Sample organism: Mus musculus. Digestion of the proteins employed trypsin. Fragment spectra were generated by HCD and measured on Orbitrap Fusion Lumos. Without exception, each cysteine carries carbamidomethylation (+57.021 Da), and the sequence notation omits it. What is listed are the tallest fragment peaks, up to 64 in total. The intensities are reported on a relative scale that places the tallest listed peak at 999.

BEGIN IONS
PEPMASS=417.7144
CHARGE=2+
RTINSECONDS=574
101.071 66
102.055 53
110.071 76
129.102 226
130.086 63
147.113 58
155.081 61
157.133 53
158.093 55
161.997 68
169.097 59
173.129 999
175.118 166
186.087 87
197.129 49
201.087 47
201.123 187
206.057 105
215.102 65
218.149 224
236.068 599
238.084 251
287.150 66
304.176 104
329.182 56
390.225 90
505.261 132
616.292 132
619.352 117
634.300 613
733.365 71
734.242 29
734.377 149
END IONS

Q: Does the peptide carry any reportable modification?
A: No.

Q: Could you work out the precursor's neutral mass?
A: The m/z less the proton mass (1.00728), all multiplied by 2, is 833.414 Da.

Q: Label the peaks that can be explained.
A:
147.113: y1
218.149: y2
505.261: y5
634.300: y6
733.365: y7
201.123: b2
129.102: y1-H2O
130.086: y1-NH3
329.182: y3-H2O
616.292: y6-H2O
173.129: a2
201.087: int. AE
102.055: Imm-E

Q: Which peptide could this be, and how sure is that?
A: TVESAEAK
Reliability: 0.99
Alternatives: none

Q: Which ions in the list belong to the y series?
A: y1, y2, y5, y6 and y7.

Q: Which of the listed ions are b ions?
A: b2.